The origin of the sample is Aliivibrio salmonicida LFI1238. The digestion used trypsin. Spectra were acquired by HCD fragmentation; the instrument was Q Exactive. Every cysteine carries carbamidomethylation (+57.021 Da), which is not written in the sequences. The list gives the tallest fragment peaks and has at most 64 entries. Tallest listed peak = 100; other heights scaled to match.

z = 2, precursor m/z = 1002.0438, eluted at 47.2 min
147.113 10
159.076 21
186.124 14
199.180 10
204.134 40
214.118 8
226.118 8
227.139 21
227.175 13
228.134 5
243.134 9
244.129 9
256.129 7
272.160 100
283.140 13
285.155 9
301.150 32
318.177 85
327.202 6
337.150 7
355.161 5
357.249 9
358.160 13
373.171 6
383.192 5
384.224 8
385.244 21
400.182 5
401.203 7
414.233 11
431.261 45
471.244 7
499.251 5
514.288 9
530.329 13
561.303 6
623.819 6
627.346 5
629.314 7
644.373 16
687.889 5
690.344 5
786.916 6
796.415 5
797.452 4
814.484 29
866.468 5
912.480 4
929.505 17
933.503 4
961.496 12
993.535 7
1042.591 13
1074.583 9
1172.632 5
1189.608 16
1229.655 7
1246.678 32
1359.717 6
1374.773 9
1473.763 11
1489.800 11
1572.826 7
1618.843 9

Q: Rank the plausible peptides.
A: SALLEDKGFLDGLNVINGK (99%)

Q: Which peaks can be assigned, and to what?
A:
y1 147.113
y2 204.134
y3 318.177
y4 431.261
y5 530.329
y6 644.373
y8 814.484
y9 929.505
y10 1042.591
y12 1246.678
y13 1374.773
y13^2+ 687.889
y14 1489.800
y15 1618.843
y16^2+ 866.468
b2 159.076
b3 272.160
b4 385.244
b5 514.288
b6 629.314
b9 961.496
b10 1074.583
b11 1189.608
b12^2+ 623.819
b13 1359.717
b14 1473.763
b15 1572.826
b15^2+ 786.916
y2-18 186.124
y3-17 301.150
y4-17 414.233
y6-17 627.346
y8-17 797.452
y9-17 912.480
y11-17 1172.632
y12-17 1229.655
b8-18 796.415
a4 357.249
a9 933.503
prec-17^2+ 993.535
int. LL-28 199.180
int. NV 214.118
int. LL 227.175
int. LN 228.134
int. LE 243.134
int. DK 244.129
int. GLN 285.155
int. LNV 327.202
int. EDK-18 355.161
int. LED 358.160
int. EDK 373.171
int. GLNV 384.224
int. DGLN 400.182
int. LLED 471.244

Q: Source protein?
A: Alanine dehydrogenase (aladh, B6ENN0), residues 331 to 349.

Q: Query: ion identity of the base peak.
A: Ion b3 is the peak at m/z 272.160: the first 3 residues (SAL), charge 1+.